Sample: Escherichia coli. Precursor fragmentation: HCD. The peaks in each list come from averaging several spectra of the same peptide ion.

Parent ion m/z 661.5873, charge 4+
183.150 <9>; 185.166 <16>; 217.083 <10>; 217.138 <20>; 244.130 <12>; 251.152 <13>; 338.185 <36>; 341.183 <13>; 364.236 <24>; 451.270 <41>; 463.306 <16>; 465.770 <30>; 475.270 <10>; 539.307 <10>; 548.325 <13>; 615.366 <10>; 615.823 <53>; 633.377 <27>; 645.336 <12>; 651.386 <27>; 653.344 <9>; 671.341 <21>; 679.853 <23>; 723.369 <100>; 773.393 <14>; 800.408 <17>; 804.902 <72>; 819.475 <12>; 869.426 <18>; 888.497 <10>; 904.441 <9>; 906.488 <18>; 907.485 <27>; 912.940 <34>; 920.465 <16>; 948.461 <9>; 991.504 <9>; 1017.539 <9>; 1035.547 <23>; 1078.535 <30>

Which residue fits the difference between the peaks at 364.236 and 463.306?
The separation is 99.070, consistent with valine (V) at residue mass 99.068.

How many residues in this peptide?
Residue count: 23.

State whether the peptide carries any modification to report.
No, nothing to report.

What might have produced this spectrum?
LLHVSTPASEYSQGQDLFNPQRR (prob. 0.99)

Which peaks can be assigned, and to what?
internal-SE (217.083), internal-LH (251.152), b3 (364.236), b4 (463.306), y7++ (465.770), y4-NH3 (539.307), y10++ (615.823), b6-H2O (633.377), b6 (651.386), y11-NH3++ (671.341), y11++ (679.853), y12++ (723.369), y13++ (804.902), b8 (819.475), y14++ (869.426), b9-H2O (888.497), y15++ (912.940), y16++ (948.461), b10-H2O (1017.539), b10 (1035.547)

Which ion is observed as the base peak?
At m/z 723.369 the ion is y12++, which denotes the last 12 residues (SQGQDLFNPQRR), charge 2+.

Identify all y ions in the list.
y7, y10, y11, y12, y13, y14, y15 and y16.

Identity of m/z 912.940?
The peak at m/z 912.940 is y15++: the last 15 residues (SEYSQGQDLFNPQRR), charge 2+.

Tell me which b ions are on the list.
b3, b4, b6, b8 and b10.